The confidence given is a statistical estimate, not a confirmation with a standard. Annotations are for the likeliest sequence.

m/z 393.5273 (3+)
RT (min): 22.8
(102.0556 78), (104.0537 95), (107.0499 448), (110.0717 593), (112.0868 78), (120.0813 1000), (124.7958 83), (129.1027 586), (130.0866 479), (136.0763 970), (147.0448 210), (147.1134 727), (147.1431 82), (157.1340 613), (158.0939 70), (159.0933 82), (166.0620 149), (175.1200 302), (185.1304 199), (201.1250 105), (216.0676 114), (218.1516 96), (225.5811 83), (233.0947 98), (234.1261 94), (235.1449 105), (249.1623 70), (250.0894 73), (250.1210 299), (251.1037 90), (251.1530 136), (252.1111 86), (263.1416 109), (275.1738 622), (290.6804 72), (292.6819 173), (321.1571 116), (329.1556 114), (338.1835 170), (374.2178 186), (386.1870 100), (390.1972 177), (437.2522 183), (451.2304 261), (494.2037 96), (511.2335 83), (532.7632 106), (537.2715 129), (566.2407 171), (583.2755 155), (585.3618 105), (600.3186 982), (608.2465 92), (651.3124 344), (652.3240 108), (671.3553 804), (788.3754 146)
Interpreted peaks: 110.07 [immonium H] | 120.08 [immonium F] | 129.10 [y1-H2O] | 130.09 [y1-NH3] | 136.08 [immonium Y] | 147.11 [y1] | 201.13 [y2-NH3] | 218.15 [y2] | 250.12 [a2] | 251.15 [internal LH] | 252.11 [internal HN] | 275.17 [y3] | 386.19 [b6-H2O²⁺] | 390.20 [y4] | 451.23 [y8²⁺] | 511.23 [b4-NH3] | 532.76 [y9²⁺] | 537.27 [y5] | 651.31 [y6] | 788.38 [y7]
Proposed sequence: NYLHNFN(deam)GAK (confidence 99%)
Modifications: deamidation on N7
Molecular formula: C53H75N15O16
Calculated mass: 1177.5516 Da
Error: +7.2 ppm
Intensity explained: 51%
Bonds covered: 9 of 9
Taxon: Saccharomyces cerevisiae
Measured neutral mass: 1177.560 Da
Stretches of unproven order: none

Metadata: Material from Saccharomyces cerevisiae was analysed. Conditions of this sample: material: mitochondria; genotype: wild type; method: Orbitrap Exploris 480, DDA positive mode. Peptides were generated by digestion with trypsin. Which fragmentation method? HCD.